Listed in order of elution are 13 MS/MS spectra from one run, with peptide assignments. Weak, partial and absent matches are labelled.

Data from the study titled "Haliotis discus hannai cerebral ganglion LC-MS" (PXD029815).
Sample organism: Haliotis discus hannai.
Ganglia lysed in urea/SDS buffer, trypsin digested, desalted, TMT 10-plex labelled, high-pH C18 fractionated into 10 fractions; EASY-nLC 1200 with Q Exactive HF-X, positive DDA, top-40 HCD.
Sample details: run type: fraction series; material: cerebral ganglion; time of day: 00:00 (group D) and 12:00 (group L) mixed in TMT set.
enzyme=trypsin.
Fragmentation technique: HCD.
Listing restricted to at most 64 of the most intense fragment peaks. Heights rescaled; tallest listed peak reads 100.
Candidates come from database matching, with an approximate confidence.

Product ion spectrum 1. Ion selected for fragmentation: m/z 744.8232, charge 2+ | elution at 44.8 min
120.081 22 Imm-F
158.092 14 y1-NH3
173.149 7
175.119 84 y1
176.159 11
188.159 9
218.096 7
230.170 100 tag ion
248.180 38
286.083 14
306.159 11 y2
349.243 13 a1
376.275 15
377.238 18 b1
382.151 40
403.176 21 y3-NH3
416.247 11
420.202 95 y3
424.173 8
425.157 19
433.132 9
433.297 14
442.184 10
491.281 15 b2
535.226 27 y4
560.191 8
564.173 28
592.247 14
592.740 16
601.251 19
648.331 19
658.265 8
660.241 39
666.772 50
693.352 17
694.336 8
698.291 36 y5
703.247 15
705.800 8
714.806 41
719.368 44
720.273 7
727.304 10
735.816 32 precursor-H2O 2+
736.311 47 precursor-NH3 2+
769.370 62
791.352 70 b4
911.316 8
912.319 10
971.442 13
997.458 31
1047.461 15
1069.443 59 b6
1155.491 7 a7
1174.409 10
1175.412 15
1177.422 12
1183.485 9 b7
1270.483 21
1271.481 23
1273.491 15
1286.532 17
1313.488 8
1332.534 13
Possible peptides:
1) [TMT6plex]-FNYDYDNMR plus a sodium ion in place of a proton (+21.982 Da), site not determined [90%]
Precursor neutral mass: 1487.632 Da

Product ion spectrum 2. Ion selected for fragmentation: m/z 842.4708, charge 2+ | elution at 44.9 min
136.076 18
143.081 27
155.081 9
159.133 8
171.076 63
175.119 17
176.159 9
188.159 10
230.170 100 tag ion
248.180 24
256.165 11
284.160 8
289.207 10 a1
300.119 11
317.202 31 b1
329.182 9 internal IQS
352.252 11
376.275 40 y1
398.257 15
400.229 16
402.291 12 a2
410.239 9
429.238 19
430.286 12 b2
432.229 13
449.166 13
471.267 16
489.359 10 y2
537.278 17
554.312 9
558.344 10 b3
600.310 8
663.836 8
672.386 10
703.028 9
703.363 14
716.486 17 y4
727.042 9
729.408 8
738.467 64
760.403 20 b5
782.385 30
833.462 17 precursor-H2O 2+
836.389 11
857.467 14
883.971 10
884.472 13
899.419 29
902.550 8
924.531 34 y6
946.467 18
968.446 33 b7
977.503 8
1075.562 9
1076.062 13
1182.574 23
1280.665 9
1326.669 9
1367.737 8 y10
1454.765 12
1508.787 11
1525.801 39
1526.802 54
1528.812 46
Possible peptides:
1) [TMT6plex]-SIQSDADLNIK[TMT6plex] with a sodium ion in place of a proton (+21.982 Da); the site is not settled [90%]
Precursor neutral mass: 1682.927 Da

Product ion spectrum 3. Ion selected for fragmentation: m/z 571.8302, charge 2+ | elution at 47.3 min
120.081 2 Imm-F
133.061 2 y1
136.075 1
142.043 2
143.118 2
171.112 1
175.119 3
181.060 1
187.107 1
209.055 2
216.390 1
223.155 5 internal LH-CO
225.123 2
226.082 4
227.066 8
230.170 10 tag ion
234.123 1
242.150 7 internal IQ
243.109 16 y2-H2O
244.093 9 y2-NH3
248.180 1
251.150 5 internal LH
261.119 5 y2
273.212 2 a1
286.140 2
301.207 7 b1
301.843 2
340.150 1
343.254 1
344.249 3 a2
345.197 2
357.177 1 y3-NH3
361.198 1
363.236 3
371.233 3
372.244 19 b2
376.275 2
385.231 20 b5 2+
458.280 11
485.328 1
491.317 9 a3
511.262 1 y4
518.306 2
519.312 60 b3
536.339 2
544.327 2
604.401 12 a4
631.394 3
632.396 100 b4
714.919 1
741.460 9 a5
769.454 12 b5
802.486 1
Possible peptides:
1) [TMT6plex]-AAFLHIQN [99%]
Explained intensity: 82% | Bond coverage: 7 of 7 | Precursor neutral mass: 1141.646 Da

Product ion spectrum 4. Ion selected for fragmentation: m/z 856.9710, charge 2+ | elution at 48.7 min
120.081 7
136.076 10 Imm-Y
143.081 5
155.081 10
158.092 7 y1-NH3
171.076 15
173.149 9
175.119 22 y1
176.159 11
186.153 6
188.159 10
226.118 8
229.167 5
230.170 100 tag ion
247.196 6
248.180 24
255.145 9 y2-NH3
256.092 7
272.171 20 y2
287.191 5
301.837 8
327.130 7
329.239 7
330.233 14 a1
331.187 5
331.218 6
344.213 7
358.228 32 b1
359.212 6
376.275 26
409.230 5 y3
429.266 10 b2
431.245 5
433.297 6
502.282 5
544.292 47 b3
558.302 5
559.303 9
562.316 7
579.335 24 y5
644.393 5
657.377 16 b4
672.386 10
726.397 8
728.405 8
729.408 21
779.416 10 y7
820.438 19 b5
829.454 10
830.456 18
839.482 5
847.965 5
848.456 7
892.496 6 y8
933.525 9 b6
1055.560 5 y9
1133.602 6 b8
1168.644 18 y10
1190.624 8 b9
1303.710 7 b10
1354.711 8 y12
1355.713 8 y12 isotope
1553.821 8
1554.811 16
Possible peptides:
1) [TMT6plex]-QADLYIAEGLHPR via the M+1 peak [99%]
Explained intensity: 54% | Bond coverage: 11 of 12 | Precursor neutral mass: 1711.927 Da (M+1 peak)

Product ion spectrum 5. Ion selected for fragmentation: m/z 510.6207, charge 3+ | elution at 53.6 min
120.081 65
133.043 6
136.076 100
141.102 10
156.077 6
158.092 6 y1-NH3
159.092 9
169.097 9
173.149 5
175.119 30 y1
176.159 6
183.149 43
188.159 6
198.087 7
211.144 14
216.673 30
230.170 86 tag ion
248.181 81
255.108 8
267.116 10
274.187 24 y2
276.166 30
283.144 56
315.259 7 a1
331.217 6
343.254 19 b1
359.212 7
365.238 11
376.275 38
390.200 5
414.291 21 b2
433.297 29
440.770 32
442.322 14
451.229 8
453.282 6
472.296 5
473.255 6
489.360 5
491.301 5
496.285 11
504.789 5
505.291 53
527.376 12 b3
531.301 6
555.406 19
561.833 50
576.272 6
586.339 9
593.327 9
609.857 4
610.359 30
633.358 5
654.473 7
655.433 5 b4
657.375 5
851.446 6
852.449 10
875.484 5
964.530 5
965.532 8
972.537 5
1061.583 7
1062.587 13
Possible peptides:
1) [TMT6plex]-IALQQEVEDVR via the M+1 peak [45%]
Precursor neutral mass: 1528.840 Da (M+1 peak)

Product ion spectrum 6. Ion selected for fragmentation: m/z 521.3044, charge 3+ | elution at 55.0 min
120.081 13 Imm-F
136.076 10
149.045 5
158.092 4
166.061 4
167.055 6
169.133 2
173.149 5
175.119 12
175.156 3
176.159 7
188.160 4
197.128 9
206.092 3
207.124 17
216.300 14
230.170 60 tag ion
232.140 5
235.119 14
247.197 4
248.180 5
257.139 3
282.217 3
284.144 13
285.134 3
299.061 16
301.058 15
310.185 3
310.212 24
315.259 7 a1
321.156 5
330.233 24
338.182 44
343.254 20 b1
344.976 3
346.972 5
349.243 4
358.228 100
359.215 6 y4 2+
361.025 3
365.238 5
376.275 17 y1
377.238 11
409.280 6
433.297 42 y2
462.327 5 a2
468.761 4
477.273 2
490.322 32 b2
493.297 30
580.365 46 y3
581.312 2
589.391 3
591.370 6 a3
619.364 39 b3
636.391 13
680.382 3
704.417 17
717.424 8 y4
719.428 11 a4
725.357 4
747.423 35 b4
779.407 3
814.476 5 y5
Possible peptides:
1) [TMT6plex]-LFEQPHFGK[TMT6plex] via the M+1 peak [99%]
Explained intensity: 41% | Bond coverage: 8 of 8 | Precursor neutral mass: 1560.891 Da (M+1 peak)

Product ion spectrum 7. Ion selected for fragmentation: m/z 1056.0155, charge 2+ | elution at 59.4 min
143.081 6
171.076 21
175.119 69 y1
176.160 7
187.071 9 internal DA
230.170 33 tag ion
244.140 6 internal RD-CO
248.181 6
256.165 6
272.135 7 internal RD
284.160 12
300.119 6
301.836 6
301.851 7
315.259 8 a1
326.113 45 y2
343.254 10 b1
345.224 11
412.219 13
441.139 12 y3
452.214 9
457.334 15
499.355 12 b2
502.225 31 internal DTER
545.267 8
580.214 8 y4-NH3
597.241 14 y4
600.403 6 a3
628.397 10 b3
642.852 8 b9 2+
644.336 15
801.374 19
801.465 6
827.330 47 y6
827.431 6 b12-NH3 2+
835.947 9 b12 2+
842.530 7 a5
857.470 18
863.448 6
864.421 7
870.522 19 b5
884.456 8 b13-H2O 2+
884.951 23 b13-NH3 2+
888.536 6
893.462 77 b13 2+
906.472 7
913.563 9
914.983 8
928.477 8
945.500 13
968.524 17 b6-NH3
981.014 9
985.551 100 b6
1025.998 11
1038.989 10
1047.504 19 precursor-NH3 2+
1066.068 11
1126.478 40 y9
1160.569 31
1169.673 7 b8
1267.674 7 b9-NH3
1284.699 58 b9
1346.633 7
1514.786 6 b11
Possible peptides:
1) [TMT6plex]-IRELEDALDTERDC[Trioxidation]R [90%]
Explained intensity: 69% | Bond coverage: 11 of 14 | Precursor neutral mass: 2110.016 Da

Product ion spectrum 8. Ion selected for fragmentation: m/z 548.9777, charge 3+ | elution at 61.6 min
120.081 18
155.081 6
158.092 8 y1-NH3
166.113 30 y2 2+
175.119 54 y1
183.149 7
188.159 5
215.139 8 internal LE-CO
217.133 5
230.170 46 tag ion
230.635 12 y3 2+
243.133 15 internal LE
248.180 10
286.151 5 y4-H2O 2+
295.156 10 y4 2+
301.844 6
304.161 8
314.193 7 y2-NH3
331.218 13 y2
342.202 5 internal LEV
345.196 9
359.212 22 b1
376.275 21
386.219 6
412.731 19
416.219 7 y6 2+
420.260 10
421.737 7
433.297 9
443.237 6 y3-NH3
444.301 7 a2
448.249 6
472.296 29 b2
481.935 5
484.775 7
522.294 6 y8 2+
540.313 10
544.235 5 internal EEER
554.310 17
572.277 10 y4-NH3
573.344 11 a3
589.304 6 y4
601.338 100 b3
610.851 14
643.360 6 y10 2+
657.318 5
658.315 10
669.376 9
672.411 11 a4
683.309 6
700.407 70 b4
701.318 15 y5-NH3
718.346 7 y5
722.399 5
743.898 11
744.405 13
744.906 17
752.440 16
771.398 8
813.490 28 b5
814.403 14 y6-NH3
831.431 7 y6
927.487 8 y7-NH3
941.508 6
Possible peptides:
1) [TMT6plex]-ELEVLLEEERR via the M+1 peak [99%]
Explained intensity: 66% | Bond coverage: 10 of 10 | Precursor neutral mass: 1643.911 Da (M+1 peak)

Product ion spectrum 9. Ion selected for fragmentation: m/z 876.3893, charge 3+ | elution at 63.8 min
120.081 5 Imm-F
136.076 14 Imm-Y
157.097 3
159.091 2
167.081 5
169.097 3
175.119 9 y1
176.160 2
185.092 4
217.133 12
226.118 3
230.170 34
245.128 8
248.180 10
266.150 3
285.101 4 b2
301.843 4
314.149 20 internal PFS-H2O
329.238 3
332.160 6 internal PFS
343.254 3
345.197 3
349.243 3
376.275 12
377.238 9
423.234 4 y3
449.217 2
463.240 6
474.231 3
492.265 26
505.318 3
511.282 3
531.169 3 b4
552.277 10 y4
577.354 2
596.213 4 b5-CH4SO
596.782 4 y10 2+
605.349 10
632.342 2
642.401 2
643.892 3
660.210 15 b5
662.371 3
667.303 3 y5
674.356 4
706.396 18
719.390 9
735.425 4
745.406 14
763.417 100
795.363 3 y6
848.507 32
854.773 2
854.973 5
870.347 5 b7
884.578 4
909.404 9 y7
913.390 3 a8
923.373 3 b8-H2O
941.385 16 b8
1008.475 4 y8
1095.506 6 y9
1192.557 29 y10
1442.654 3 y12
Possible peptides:
1) HM[Oxidation]MDEPLAPFSYPSVNQDEFTR [80%]
2) H[Oxidation]MMDEPLAPFSYPSVNQDEFTR [15%]
Precursor neutral mass: 2626.146 Da

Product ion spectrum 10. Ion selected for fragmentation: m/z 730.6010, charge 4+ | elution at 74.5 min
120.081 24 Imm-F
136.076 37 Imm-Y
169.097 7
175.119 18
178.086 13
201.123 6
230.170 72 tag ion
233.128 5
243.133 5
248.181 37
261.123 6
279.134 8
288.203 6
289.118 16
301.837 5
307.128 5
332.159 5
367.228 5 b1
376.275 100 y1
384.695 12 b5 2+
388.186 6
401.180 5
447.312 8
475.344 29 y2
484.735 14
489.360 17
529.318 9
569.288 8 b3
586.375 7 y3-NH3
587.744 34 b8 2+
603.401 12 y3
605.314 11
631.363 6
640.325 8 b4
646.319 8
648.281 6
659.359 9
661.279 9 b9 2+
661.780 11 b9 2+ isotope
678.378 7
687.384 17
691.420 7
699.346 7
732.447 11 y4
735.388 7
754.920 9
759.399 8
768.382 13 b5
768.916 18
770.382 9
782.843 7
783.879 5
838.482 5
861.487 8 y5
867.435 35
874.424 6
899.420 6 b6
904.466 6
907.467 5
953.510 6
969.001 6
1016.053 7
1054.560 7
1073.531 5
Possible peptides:
1) [TMT6plex]-HSDAQMC[Carbamidomethyl]DFLESEYLEEQVK[TMT6plex] via the M+3 peak [99%]
Explained intensity: 49% | Bond coverage: 12 of 19 | Precursor neutral mass: 2918.375 Da (M+3 peak)

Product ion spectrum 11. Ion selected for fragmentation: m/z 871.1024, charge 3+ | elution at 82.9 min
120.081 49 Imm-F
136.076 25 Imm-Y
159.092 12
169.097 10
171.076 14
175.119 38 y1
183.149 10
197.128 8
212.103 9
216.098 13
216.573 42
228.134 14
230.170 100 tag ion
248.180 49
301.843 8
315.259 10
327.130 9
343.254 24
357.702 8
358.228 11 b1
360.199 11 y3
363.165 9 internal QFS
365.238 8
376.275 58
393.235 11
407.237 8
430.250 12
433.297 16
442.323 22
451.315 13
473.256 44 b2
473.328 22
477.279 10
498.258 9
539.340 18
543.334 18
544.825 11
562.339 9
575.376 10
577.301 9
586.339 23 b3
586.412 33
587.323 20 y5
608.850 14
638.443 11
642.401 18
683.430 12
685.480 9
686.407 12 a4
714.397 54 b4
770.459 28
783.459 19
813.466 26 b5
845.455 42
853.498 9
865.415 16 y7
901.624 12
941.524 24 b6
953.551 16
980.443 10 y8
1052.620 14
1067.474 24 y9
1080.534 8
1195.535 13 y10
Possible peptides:
1) [TMT6plex]-QN[Deamidated]LQVQFSQLQSDYDNLNAR [98%]
Explained intensity: 40% | Bond coverage: 13 of 19 | Precursor neutral mass: 2610.285 Da

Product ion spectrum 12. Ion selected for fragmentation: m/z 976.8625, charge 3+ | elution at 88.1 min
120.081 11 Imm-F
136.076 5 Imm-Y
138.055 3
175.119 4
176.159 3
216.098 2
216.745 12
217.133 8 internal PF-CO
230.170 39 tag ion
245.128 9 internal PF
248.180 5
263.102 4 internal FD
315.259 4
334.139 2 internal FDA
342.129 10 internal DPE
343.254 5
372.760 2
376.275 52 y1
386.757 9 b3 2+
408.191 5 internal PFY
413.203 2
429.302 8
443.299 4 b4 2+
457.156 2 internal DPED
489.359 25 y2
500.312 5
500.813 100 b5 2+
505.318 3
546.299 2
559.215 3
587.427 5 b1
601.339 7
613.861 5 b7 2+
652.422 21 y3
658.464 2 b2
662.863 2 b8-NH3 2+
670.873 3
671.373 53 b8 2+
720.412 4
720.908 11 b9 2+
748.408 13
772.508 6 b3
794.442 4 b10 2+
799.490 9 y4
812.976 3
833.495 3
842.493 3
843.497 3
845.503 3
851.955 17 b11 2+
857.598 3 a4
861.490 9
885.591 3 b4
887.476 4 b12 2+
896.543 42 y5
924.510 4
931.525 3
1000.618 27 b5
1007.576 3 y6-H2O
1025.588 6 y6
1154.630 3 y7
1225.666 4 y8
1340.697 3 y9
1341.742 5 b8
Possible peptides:
1) [TMT6plex]-K[TMT6plex]ANIDPEDVFDAEEPFYIK[TMT6plex] via the M+1 peak [99%]
Explained intensity: 81% | Bond coverage: 17 of 18 | Precursor neutral mass: 2927.566 Da (M+1 peak)

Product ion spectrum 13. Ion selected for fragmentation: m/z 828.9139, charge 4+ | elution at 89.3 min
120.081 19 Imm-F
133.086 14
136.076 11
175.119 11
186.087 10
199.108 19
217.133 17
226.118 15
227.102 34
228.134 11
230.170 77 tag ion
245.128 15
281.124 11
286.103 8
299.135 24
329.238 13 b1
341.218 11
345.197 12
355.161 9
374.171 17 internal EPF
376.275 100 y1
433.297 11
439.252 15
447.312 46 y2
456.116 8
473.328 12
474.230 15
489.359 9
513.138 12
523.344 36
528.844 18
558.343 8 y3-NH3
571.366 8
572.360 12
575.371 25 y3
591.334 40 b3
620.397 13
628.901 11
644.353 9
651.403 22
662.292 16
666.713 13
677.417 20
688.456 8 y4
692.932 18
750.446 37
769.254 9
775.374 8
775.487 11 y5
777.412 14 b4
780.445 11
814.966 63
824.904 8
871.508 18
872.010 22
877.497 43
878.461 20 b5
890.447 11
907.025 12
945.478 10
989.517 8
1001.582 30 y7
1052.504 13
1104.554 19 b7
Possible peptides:
1) [TMT6plex]-VFDWTPEPFESDSLPSN[Deamidated]MPESLQAK[TMT6plex] via the M+2 peak [80%]
2) [TMT6plex]-VFDWTPEPFESDSLPSNMPESLQAK[TMT6plex] via the M+3 peak [10%]
Precursor neutral mass: 3311.626 Da (M+2 peak)